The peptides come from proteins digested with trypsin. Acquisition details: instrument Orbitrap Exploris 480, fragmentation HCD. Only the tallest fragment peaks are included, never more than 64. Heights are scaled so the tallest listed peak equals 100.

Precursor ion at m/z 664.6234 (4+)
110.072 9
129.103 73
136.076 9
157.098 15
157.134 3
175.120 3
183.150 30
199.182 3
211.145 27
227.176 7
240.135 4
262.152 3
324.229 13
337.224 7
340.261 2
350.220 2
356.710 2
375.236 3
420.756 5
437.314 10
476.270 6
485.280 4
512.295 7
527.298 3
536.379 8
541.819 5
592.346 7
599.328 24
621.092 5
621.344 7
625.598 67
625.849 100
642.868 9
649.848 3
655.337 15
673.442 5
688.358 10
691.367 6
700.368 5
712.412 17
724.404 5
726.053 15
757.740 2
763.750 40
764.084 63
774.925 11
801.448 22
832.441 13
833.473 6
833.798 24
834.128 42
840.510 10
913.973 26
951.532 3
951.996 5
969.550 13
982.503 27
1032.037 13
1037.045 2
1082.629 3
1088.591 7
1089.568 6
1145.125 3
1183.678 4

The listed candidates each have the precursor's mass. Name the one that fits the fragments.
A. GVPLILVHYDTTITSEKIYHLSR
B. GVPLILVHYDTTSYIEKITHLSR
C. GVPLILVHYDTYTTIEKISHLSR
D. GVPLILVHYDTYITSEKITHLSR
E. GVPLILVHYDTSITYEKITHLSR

C, i.e. GVPLILVHYDTYTTIEKISHLSR.

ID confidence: 99%
Marked peaks: 175.120 = y1, 262.152 = y2, 375.236 = y3, 512.295 = y4, 599.328 = y5, 712.412 = y6, 356.710 = y6++, 840.510 = y7, 420.756 = y7++, 969.550 = y8, 485.280 = y8++, 1082.629 = y9, 541.819 = y9++, 1183.678 = y10, 592.346 = y10++, 642.868 = y11++, 724.404 = y12++, 774.925 = y13++, 832.441 = y14++, 913.973 = y15++, 982.503 = y16++, 655.337 = y16+++, 1032.037 = y17++, 688.358 = y17+++, 1088.591 = y18++, 726.053 = y18+++, 1145.125 = y19++, 763.750 = y19+++, 801.448 = y20+++, 833.798 = y21+++, 625.598 = y21++++, 157.098 = b2, 951.532 = y8-H2O, 476.270 = y8-H2O++, 129.103 = a2, 183.150 = int PL-CO, 199.182 = int LI-CO, 211.145 = int PL, 227.176 = int LI, 324.229 = int PLI, 340.261 = int LIL, 350.220 = int LVH, 437.314 = int PLIL, 536.379 = int PLILV, 673.442 = int PLILVH, 110.072 = immonium H, 136.076 = immonium Y, 625.849 = y21++++ 13C, 764.084 = y19+++ 13C, 834.128 = y21+++ 13C